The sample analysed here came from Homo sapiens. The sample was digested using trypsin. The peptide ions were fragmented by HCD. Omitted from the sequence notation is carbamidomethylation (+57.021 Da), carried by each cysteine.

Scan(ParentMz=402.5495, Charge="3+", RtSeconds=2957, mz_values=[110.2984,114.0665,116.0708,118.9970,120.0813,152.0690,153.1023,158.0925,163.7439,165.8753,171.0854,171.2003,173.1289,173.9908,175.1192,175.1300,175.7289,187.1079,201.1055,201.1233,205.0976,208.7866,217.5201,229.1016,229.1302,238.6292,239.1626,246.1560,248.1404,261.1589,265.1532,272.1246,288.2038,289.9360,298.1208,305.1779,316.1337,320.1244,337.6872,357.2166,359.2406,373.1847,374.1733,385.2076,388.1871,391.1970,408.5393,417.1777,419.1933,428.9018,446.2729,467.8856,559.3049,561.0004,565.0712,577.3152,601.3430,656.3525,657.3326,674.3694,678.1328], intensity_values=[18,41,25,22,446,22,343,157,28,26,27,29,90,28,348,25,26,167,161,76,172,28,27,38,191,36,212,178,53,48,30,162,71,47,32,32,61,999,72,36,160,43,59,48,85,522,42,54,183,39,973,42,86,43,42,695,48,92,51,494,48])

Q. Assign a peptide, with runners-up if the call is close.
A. FGDVIPMSLAR
Probability correct: 99%
Not ruled out: n/a

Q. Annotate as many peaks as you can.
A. 320.1244: b3, 446.2729: y4, 577.3152: y5, 391.1970: a4, 674.3694: y6, 120.0813: imm F, 175.1192: y1, 229.1302: y2-NH3, 419.1933: b4, 246.1560: y2, 205.0976: b2, 272.1246: int GDV, 201.1055: int PM-CO, 359.2406: y3, 158.0925: y1-NH3, 656.3525: y6-H2O, 173.1289: int SL-CO, 559.3049: y5-H2O, 201.1233: int SL, 337.6872: y6++, 316.1337: int PMS, 385.2076: int GDVI, 229.1016: int PM, 298.1208: int PMS-H2O

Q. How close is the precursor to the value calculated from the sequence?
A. Theoretical m/z = 402.5498, thus error = -0.6 ppm.

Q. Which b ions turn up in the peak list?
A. b2, b3 and b4.

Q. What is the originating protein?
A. Cytochrome P450 2A6 (CYP2A6, P11509), residues 362 to 372 (shared; other genes: 1).